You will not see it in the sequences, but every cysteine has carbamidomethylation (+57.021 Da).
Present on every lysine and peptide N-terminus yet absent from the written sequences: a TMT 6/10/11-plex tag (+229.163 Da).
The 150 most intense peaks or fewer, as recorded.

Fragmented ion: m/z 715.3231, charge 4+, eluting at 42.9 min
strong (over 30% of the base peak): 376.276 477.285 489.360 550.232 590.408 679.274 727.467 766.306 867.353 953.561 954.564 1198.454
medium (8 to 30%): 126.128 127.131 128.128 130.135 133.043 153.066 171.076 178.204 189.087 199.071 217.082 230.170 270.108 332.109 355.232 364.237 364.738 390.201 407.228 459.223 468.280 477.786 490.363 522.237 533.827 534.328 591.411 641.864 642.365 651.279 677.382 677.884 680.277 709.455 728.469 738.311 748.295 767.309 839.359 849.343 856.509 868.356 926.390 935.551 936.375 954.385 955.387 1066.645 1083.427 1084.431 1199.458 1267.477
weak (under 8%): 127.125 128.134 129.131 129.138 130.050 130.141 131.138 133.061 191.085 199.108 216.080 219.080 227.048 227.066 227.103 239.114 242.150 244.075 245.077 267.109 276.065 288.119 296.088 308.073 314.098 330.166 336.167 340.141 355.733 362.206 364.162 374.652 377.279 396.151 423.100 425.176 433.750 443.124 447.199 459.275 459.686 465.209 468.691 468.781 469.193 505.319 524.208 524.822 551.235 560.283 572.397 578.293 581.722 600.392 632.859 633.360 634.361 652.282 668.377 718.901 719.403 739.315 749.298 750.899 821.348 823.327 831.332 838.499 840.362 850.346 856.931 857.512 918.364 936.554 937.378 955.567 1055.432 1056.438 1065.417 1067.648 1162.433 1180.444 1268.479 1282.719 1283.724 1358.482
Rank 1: CCESTSEDCM[Oxidation]ASELPEHTIK (high, 99%)
Mods: oxidation on M10; Molecular formula: C109[13C]8H190N28[15N]2O44S4; Calculated monoisotopic mass: 2857.2644 Da; Cleavages seen: 18 of 19; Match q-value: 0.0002; Taxon: Mus musculus; Neutral mass: 2857.263 Da; Residues whose order the peaks leave open: S12-E13
Interpreted peaks: 953.561: y6 | 590.408: y3 | 679.274: b3 | 766.306: b4 | 376.276: y1 | 489.360: y2 | 954.564: y6 iso1 | 867.353: b5 | 477.285: y6++ | 727.467: y4 | 550.232: b2 | 1198.454: b8 | 954.385: b6 | 849.343: b5-H2O | 390.201: b1 | 936.375: b6-H2O | 364.237: y4++ | 651.279: a3 | 748.295: b4-H2O | 128.128: reporter ion | 230.170: tag ion | 680.277: b3 iso1 | 217.082: ES internal | 355.232: y4-H2O++ | 868.356: b5 iso1 | 468.280: y6-H2O++ | 839.359: a5 | 126.128: reporter ion | 1083.427: b7 | 477.786: y6++ iso1 | 1199.458: b8 iso1 | 677.382: y10++ | 591.411: y3 iso1 | 767.309: b4 iso1 | 533.827: y7++ | 130.135: reporter ion | 641.864: y9++ | 738.311: a4 | 728.469: y4 iso1 | 199.071: ES-H2O internal | 1066.645: y7 | 856.509: y5 | 935.551: y6-H2O | 171.076: ST-H2O internal | 677.884: y10++ iso1 | 955.387: b6 iso1 | 270.108: ASE-H2O internal | 522.237: a2 | 127.131: reporter ion | 490.363: y2 iso1 | 133.043: immonium C(cam) | 642.365: y9++ iso1 | 1084.431: b7 iso1 | 189.087: ST internal | 534.328: y7++ iso1 | 364.738: y4++ iso1 | 709.455: y4-H2O | 332.109: SED internal | 926.390: a6 | 468.781: y6-H2O++ iso1 | 364.162: PEH internal | 937.378: b6-H2O iso1 | 850.346: b5-H2O iso1 | 288.119: ASE internal | 129.131: reporter ion | 308.073: CM[Oxidation] internal | 1067.648: y7 iso1 | 128.134: reporter ion | 551.235: b2 iso1 | 1055.432: a7 | 465.209: PEHT internal | 749.298: b4-H2O iso1 | 355.733: y4-H2O++ iso1 | 377.279: y1 iso1 | 127.125: reporter ion | 1065.417: b7-H2O | 1180.444: b8-H2O | 239.114: HT internal | 362.206: a1 | 276.065: DC internal | 219.080: M[Oxidation]A internal | 955.567: y6 iso2 | 129.138: reporter ion | 130.141: reporter ion | 652.282: a3 iso1 | 840.362: a5 iso1 | 857.512: y5 iso1 | 632.859: y9-H2O++ | 131.138: reporter ion | 936.554: y6-H2O iso1 | 838.499: y5-H2O | 423.100: DCM[Oxidation] internal | 718.901: y11-CH4SO++ | 668.377: y10-H2O++ | 227.103: PE internal | 1282.719: y9 | 314.098: SED-H2O internal | 719.403: y11-CH4SO++ iso1 | 524.822: y7-H2O++ | 267.109: EH internal | 572.397: y3-H2O | 739.315: a4 iso1 | 191.085: M[Oxidation]A-CO internal | 633.360: y9-H2O++ iso1 | 245.077: ED internal | 1358.482: b9 | 578.293: PEHTI internal | 1283.724: y9 iso1 | 330.166: SEL internal | 199.108: PE-CO internal | 227.066: ED-H2O internal | 1056.438: a7 iso1 | 750.899: y11++

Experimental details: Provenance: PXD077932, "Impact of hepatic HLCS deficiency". Sample species: Mus musculus. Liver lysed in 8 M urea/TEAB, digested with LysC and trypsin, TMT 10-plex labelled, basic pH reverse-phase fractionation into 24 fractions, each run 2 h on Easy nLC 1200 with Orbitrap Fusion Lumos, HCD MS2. Sample details: run type: fraction series; material: liver; genotype: Hlcs floxed; time: 24 h fasted; tmt mix: eGFP-injected control and iCre-injected Hlcs liver knockout; fraction: 12. Proteolysis: trypsin. Tandem mass spectra were obtained on Orbitrap Fusion Lumos by means of HCD fragmentation.